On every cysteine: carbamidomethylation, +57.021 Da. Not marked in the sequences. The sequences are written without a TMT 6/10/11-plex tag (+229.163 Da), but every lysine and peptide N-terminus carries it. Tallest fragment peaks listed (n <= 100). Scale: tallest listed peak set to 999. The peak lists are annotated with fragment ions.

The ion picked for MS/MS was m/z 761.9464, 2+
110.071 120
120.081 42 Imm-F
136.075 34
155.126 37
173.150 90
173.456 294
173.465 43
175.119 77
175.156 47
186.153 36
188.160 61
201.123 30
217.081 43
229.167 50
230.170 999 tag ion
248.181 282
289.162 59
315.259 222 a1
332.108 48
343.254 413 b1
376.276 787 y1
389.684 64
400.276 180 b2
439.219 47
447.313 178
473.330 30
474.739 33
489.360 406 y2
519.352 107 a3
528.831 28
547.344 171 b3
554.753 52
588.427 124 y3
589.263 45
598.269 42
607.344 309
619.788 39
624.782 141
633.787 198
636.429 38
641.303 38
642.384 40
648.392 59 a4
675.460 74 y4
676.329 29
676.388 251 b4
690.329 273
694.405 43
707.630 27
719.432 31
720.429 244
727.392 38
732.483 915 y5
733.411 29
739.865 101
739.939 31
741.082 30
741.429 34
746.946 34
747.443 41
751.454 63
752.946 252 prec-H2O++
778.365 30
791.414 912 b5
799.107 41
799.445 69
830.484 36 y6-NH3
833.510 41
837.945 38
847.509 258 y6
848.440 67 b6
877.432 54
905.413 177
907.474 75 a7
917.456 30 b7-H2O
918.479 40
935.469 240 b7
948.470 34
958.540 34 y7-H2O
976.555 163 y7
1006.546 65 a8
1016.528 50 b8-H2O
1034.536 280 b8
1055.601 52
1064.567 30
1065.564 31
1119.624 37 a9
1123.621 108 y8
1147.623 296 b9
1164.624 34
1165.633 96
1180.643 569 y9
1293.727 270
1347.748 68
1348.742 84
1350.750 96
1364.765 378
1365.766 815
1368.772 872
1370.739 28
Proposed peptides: {"LGFEDGSVLK": "99%"}
PTMs: only the fixed ones
Molecular formula: C64[13C]8H117N13[15N]2O20
Calculated monoisotopic mass: 1521.8808 Da
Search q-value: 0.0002
Protein's organism: Homo sapiens
Residues the ladder does not order: none

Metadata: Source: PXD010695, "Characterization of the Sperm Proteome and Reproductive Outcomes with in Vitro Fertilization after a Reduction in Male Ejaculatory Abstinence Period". The biological source of the sample is Homo sapiens. Experimental condition: material: sperm from semen; clinical group: normal. Digested with trypsin. Setup: Orbitrap Fusion, HCD.